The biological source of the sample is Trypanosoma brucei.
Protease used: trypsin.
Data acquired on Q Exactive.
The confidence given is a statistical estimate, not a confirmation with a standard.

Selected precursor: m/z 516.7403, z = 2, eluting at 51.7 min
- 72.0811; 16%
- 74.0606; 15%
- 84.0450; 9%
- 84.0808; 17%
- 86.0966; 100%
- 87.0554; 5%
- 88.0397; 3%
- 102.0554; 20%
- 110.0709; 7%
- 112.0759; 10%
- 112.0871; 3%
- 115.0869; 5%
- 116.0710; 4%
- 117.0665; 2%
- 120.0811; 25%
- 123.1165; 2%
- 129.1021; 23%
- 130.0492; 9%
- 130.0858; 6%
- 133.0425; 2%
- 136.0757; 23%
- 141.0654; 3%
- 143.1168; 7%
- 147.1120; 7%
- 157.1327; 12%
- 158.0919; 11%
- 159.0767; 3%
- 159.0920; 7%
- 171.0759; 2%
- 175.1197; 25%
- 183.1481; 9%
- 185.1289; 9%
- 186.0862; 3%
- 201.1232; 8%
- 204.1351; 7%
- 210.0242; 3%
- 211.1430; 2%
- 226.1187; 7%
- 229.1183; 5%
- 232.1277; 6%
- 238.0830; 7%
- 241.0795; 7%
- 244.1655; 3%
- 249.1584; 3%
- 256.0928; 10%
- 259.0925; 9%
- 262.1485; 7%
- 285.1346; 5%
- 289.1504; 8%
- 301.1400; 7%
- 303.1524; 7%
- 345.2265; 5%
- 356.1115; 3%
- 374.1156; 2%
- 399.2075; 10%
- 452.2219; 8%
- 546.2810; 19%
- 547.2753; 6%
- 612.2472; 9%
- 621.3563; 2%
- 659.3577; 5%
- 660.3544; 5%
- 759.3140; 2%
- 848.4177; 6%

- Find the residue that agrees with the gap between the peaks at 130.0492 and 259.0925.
  The residue matching the gap of 129.0433 is glutamate (E), residue mass 129.0426.

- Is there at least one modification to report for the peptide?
  Yes - formylation on the N-terminus.

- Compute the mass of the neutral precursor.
  1031.466 Da, calculated as (m/z − 1.00728) × 2.

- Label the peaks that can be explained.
  175.12 -> y1, 262.15 -> y2, 399.21 -> y3, 546.28 -> y4, 659.36 -> y5, 452.22 -> y7 2+, 130.05 -> b1, 259.09 -> b2, 374.12 -> b3, 158.09 -> y1-NH3, 241.08 -> b2-H2O, 356.11 -> b3-H2O, 102.06 -> a1, 201.12 -> DI-CO internal, 229.12 -> DI internal, 285.13 -> FH internal, 74.06 -> Imm-T, 84.05 -> Imm-E-H2O, 86.10 -> Imm-L/I, 88.04 -> Imm-D, 110.07 -> Imm-H, 112.09 -> Imm-R-NH3, 120.08 -> Imm-F

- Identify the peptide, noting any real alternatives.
  [Formyl]-TEDIFHSR, 90%

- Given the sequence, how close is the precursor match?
  A theoretical m/z of 516.7409 puts the error at -1.1 ppm.

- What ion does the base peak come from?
  The ion Imm-L/I gives the peak at m/z 86.0966; it corresponds to the immonium ion of leucine or isoleucine.

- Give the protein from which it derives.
  Uncharacterized protein (Tb11.01.8770, Q380Y7), residues 276 to 283.